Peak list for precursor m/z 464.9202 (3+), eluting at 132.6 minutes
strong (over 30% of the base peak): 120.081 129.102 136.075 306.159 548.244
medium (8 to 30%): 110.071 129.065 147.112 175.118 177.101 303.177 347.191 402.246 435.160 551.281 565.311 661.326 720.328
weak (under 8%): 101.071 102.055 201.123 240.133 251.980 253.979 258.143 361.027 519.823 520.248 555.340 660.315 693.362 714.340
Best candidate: LSSLLGEGAYVQR
Certainty: 0.99
Modified residues: none; Chemical formula: C61H101N17O20; Theoretical neutral mass: 1391.7409 Da; Intensity explained: 37%; From protein: DNA gyrase subunit B (gyrB, P13364); Position in protein: 699-711; Organism: Pseudomonas putida; Precursor neutral mass: 1391.739 Da; Order taken from the database: L1-S2, S3-E7, G8-A9
Assignments:
y1: 175.12
y2: 303.18
y3: 402.25
y4: 565.31
y6: 693.36
y6(2+): 347.19
b2: 201.12
imm(Q): 101.07
imm(E): 102.06
imm(Y): 136.08

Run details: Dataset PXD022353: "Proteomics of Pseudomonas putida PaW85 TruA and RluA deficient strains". This sample is of Pseudomonas putida KT2440 origin. Conditions of this sample: strain: PaW85 (KT2440 isogenic); material: whole cells; genotype: truA deletion; medium: M9 glucose + casamino acids; time: mid-log phase. Digestion of the proteins employed trypsin. The instrument was LTQ Orbitrap XL.